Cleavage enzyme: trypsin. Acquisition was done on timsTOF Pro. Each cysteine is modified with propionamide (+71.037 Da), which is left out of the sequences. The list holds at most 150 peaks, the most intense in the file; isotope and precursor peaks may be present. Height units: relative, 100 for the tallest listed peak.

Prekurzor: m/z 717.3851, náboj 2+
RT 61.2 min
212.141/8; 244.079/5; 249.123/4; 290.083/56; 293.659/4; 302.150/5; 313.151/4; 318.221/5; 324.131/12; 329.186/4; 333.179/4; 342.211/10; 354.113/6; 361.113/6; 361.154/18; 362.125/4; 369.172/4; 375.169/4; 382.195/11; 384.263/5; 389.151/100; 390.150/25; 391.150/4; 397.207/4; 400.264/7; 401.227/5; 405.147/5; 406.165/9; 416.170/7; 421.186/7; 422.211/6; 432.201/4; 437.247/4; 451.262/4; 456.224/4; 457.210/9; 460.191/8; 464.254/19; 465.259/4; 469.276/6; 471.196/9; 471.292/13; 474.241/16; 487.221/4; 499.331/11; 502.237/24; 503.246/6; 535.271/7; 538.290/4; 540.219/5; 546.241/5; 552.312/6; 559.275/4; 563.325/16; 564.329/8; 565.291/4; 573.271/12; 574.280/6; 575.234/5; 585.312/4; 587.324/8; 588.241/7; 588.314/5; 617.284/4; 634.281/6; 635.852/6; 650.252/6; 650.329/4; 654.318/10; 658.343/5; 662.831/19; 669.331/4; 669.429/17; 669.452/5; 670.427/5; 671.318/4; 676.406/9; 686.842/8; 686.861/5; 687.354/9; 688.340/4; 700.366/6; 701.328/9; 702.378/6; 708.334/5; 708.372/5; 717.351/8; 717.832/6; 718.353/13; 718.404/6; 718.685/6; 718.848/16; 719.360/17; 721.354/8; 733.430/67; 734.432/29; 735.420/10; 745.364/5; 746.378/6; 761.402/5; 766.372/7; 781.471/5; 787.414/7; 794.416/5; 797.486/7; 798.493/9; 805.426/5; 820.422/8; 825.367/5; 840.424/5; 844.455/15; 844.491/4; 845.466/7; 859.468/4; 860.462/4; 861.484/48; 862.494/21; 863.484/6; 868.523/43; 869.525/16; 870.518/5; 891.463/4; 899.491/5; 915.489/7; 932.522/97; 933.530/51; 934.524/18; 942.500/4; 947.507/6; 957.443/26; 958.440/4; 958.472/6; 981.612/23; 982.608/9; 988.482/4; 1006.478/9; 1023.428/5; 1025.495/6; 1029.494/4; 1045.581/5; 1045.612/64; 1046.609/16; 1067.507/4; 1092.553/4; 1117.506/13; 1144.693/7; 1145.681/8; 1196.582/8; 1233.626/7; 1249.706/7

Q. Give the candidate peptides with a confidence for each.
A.
1. CDVIAQGIVM(+15.99)AVK (confidence 0.99)

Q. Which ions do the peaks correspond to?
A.
- 290.083: b2
- 361.154: a3
- 389.151: b3
- 464.254: y4
- 465.259: y4 isotope
- 474.241: a4
- 502.237: b4
- 503.246: b4 isotope
- 563.325: y5
- 564.329: y5 isotope
- 573.271: b5
- 574.280: b5 isotope
- 669.429: y7-64
- 670.427: y7-64 isotope
- 676.406: y6
- 701.328: b6
- 708.372: p-18^2+
- 733.430: y7
- 734.432: y7 isotope
- 797.486: y8-64
- 844.455: y8-17
- 845.466: y8-17 isotope
- 861.484: y8
- 862.494: y8 isotope
- 868.523: y9-64
- 869.525: y9-64 isotope
- 915.489: y9-17
- 932.522: y9
- 933.530: y9 isotope
- 981.612: y10-64
- 982.608: y10-64 isotope
- 1045.612: y10
- 1046.609: y10 isotope
- 1144.693: y11

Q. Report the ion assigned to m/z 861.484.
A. The signal at m/z 861.484 is annotated y8: the last 8 residues (QGIVMAVK), charge 1+.

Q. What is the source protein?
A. Succinate--CoA ligase [ADP-forming] subunit beta, mitochondrial (SUCLA2, Q9P2R7), residues 384 to 396.